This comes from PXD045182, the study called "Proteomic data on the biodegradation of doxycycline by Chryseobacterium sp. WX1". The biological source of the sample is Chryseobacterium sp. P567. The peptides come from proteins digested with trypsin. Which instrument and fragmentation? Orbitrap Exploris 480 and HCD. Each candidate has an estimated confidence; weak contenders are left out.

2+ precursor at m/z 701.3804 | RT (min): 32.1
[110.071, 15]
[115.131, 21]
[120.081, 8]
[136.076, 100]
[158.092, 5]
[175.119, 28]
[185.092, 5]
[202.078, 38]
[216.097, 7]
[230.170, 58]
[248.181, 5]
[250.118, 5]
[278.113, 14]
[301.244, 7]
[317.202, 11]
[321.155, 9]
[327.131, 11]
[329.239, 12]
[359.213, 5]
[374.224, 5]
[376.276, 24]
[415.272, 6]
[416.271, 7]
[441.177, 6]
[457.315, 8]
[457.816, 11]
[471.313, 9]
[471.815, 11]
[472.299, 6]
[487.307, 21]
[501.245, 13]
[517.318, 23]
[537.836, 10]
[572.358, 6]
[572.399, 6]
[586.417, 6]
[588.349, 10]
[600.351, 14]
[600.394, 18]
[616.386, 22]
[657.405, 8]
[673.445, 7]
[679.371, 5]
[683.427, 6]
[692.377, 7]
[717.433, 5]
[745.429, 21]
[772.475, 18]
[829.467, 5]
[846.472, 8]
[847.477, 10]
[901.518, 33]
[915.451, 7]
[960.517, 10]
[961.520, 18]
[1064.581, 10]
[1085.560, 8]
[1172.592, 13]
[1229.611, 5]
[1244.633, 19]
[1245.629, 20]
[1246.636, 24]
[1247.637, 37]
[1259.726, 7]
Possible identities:
#1 (tmt)-SGLTLAEYYR, 99%
Theoretical neutral mass: 1400.7503 Da
Explained intensity: 38%
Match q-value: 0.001
Ions assigned:
136.076 Imm-Y
230.170 intact tag
901.518 b7
175.119 y1
487.307 b3
772.475 b6
501.245 y3
317.202 b1
1064.581 b8
588.349 b4
321.155 y2-NH3
1085.560 y9
692.377 prec-H2O 2+
915.451 y7
683.427 b5-H2O
158.092 y1-NH3
374.224 b2